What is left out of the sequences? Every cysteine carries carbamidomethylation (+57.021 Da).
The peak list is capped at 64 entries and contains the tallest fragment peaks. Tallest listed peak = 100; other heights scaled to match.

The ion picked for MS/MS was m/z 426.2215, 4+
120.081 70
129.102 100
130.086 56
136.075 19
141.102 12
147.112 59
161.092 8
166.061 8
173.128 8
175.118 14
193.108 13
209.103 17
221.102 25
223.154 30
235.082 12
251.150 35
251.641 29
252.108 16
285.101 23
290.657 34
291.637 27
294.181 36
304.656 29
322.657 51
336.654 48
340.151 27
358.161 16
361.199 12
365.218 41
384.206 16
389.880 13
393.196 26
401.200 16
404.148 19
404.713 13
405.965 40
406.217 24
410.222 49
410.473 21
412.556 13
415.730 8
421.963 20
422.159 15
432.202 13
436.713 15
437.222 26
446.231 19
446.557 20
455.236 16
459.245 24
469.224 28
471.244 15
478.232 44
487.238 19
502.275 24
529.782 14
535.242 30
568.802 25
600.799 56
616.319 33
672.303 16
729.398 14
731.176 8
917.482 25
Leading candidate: HM(ox)HIHISTINHAFK (0.99)
PTMs: oxidation on M2
Molecular formula: C76H116N24O19S
Monoisotopic mass: 1700.8569 Da
Explained intensity: 67%
Bonds covered: 12 of 13
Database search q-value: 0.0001
Protein: PR domain zinc finger protein 2 (Prdm2, A2A7B5)
Protein positions: 374-387
Protein's organism: Mus musculus
Measured neutral mass: 1700.857 Da
Residues the ladder does not order: H1-M2
Explained peaks: immonium F 120.081, y1-H2O 129.102, y1-NH3 130.086, y1 147.112, int HA 209.103, b2-CH4SO 221.102, int HI-CO 223.154, int HI 251.150, y4++ 251.641, int NH 252.108, b2 285.101, y2 294.181, b5++ 336.654, b3-CH4SO 358.161, y3 365.218, y10+++ 389.880, b6++ 393.196, b3-H2O 404.148, parent-CH4SO++++ 410.222, parent-CH4SO++++ iso1 410.473, y7++ 415.730, parent-NH3++++ 421.963, b3 422.159, b7++ 436.713, b11+++ 446.557, y8++ 459.245, b4-CH4SO 471.244, b8-H2O++ 478.232, b8++ 487.238, y4 502.275, b4 535.242, b10++ 600.799, y5 616.319, b5 672.303, y6 729.398, y8 917.482

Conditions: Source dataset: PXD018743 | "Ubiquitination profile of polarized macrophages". The sample was taken from Mus musculus. Experimental condition: material: macrophages; treatment: vehicle (PBS); extract: K-ε-GG ubiquitin remnant peptide enrichment. The digest was prepared with trypsin. Acquisition: HCD on Q Exactive.